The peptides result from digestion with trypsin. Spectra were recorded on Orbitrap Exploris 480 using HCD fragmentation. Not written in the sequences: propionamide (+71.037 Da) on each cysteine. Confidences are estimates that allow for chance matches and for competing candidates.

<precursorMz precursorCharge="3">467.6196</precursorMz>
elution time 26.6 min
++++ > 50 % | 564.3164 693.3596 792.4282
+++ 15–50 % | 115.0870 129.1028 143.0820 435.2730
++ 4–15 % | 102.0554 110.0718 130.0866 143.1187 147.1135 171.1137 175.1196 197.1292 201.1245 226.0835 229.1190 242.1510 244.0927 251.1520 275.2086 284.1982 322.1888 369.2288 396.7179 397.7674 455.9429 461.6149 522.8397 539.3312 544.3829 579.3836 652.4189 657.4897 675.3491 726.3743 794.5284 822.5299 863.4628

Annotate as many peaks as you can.
147.11 [y1] | 275.21 [y2] | 544.38 [y5] | 794.53 [y7] | 397.77 [y7++] | 522.84 [y9++] | 579.38 [y10++] | 244.09 [b2] | 129.10 [y1-H2O] | 130.09 [y1-NH3] | 226.08 [b2-H2O] | 726.37 [b6-H2O] | 102.06 [a1] | 461.61 [prec-H2O+++] | 284.20 [IGI internal] | 110.07 [immonium H]

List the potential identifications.
1) ENLIHHIGIVKK (prob. 99%)

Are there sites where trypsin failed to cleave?
1, C-terminal to K11.

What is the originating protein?
Formate--tetrahydrofolate ligase (fhs, A0A1M6DXT7, Desulfofundulus thermosubterraneus), residues 387 to 398.

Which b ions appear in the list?
b2.